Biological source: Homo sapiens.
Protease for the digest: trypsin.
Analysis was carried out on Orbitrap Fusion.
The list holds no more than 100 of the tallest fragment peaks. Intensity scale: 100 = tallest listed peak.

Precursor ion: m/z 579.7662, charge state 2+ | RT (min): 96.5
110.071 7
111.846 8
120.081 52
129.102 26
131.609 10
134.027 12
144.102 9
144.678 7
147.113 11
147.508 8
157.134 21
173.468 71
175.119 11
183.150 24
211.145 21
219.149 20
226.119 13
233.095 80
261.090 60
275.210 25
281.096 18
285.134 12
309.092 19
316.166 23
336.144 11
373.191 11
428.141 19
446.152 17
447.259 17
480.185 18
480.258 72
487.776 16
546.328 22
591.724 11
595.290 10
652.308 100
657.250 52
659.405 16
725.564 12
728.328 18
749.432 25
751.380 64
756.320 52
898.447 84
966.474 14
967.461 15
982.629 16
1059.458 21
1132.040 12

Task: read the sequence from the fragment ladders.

In neutral form, the 2+ precursor at m/z 579.7662 has a mass of 1157.518 Da.

y-ion ladder, read starting at the C-terminus, from H2O plus a proton (19.018):
y1 175.119: +156.101 = R
y? 480.258: +305.139 = a gap (residues unknown)
y? 595.290: +115.032 = D
y? 652.308: +57.018 = G
y? 751.380: +99.072 = V
y? 898.447: +147.067 = F
y? 1059.458: +161.011 = C(+58.01)
The gap from the last y ion to the whole peptide (MH+) is 99.07, which corresponds to V

Combined: VC[Carboxymethyl]FVGD(305.139 Da)R. These steps give only the mass of each gap.

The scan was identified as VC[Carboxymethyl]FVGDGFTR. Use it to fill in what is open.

GFT weighs 305.138, for the gap of 305.139.
Its calculated mass is 1157.518 Da, and the precursor gives 1157.518.

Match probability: 99%
Annotated peaks:
F immonium 120.081
y1 175.119
a2 233.095
b2 261.090
internal-C[Carboxymethyl]F-CO 281.096
internal-C[Carboxymethyl]F 309.092
y4 480.258
y5 595.290
y6 652.308
y7 751.380
y8 898.447
y9 1059.458